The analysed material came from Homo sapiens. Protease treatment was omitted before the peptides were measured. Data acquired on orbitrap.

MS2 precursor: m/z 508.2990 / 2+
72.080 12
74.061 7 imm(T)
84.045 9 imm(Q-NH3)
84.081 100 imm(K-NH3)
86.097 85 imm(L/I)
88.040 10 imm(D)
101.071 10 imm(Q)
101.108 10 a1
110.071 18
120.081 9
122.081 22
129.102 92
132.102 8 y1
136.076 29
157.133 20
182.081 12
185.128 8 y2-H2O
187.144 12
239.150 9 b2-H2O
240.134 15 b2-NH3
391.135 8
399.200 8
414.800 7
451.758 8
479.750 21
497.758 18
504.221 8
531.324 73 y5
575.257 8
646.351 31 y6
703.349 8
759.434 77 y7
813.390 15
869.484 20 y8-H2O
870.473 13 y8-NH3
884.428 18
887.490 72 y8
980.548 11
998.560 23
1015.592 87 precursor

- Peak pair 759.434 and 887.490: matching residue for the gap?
  Delta = 128.056; match: glutamine (Q) (residue mass 128.059).

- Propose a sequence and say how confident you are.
  1. KQIDTRAAL | 0.99

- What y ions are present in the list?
  y1, y5, y6, y7 and y8.

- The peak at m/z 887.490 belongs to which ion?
  m/z 887.490 is due to y8, that is, the last 8 residues (QIDTRAAL), charge 1+.